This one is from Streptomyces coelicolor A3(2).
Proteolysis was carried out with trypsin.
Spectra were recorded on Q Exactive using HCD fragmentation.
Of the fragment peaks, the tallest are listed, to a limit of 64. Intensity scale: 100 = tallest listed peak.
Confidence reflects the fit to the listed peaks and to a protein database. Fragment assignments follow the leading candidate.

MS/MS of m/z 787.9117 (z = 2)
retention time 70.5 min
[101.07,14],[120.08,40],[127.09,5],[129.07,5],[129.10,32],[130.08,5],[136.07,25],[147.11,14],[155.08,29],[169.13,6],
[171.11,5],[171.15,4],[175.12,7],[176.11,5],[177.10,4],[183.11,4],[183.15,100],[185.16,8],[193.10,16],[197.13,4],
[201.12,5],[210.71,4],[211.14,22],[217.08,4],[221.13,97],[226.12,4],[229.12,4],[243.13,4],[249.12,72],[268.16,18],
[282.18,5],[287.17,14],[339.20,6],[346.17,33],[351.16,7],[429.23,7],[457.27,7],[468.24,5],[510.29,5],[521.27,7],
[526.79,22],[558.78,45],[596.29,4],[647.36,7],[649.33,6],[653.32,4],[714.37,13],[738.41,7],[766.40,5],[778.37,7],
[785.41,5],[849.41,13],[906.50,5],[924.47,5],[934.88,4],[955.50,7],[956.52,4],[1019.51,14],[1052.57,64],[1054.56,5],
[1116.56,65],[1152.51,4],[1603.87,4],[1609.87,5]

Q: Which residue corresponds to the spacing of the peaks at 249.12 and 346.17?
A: The peaks are 97.05 apart, matching proline (P) with residue mass 97.05.

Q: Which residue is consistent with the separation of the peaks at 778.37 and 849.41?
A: Subtraction gives 71.04, which matches the residue mass of alanine (A) (71.04).

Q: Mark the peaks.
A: 147.11 (y1), 351.16 (y3), 521.27 (y5), 649.33 (y6), 778.37 (y7), 849.41 (y8), 1019.51 (y10), 1116.56 (y11), 558.78 (y11++), 249.12 (b2), 346.17 (b3), 1054.56 (b10), 129.10 (y1-H2O), 130.08 (y1-NH3), 287.17 (y3-CH4SO), 457.27 (y5-CH4SO), 714.37 (y7-CH4SO), 785.41 (y8-CH4SO), 1052.57 (y11-CH4SO), 526.79 (y11-CH4SO++), 221.13 (a2), 127.09 (internal PG-CO), 155.08 (internal PG), 171.11 (internal GL), 183.15 (internal PI-CO), 211.14 (internal PI), 268.16 (internal IPG), 339.20 (internal PGLA), 468.24 (internal PGLAE), 101.07 (Imm-Q), 120.08 (Imm-F)

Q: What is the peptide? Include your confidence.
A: TFPIPGLAEQGIGM[Oxidation]K (0.99)

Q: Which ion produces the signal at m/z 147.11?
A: m/z 147.11 represents y1, namely the last residue (K), charge 1+.